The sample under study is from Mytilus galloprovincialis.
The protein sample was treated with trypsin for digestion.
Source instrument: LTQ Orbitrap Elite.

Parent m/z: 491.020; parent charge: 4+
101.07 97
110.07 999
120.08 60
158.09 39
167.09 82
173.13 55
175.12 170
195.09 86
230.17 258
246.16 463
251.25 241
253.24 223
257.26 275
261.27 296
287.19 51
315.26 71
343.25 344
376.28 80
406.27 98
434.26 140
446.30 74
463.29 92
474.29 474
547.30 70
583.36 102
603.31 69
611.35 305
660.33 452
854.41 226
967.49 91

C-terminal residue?
Arginine (R)

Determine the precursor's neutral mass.
First m/z − 1.00728, then × 4: 1960.051 Da.

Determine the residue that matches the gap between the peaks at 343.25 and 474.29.
The interval measures 131.04 and matches methionine (M), residue mass 131.04.

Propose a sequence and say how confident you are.
1. [+229.1629]-LMHQAALLGHGLEDAR | 99%

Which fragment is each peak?
101.07 (imm(Q)); 110.07 (imm(H)); 158.09 (y1-NH3); 167.09 (internal GH-CO); 175.12 (y1); 195.09 (internal GH); 230.17 (cleaved tag); 246.16 (y2); 315.26 (a1); 343.25 (b1); 446.30 (a2); 474.29 (b2); 583.36 (a3); 603.31 (y5); 611.35 (b3); 660.33 (y6); 854.41 (y8); 967.49 (y9)

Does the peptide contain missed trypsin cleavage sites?
There are none.

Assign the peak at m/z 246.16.
Peak at m/z 246.16, assigned y2: the last 2 residues (AR), charge 1+.